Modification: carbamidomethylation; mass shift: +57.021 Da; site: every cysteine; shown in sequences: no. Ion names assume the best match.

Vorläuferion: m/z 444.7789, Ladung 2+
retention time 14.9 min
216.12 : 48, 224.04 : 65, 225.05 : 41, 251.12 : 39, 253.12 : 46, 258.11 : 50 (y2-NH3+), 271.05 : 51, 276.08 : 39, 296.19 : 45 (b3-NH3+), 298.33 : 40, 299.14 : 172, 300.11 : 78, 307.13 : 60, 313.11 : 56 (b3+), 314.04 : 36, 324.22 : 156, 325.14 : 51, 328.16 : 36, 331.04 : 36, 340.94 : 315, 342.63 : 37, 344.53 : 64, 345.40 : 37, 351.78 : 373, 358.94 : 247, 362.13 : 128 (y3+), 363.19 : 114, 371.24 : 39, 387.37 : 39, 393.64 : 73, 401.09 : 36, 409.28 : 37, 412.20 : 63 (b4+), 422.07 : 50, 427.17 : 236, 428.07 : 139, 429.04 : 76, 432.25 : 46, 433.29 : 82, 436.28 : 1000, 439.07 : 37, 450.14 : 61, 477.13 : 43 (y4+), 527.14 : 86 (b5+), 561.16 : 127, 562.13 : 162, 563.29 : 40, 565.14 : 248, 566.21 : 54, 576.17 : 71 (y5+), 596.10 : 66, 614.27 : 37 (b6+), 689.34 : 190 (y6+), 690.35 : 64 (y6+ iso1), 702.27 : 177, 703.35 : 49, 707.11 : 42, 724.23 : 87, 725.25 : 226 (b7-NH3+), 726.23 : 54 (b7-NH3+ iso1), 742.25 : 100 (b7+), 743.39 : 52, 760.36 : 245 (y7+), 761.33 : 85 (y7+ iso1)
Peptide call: KAIVDSKK (99%)
Precursor mass error: -0.9 ppm | Matched intensity: 23% | Bond coverage: 7 of 7 | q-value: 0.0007

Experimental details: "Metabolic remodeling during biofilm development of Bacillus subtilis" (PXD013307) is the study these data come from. This sample is of Bacillus subtilis subsp. subtilis NCIB 3610 = ATCC 6051 = DSM 10 origin. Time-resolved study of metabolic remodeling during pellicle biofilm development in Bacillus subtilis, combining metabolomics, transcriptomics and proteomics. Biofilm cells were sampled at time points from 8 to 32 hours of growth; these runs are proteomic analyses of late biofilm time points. Sample conditions: strain: NCIB 3610; material: pellicle biofilm cells; time: 28 h. Proteins were digested with trypsin. The technique used to fragment the peptides was HCD. Fragments were measured at unit resolution, so match them within 0.5 m/z.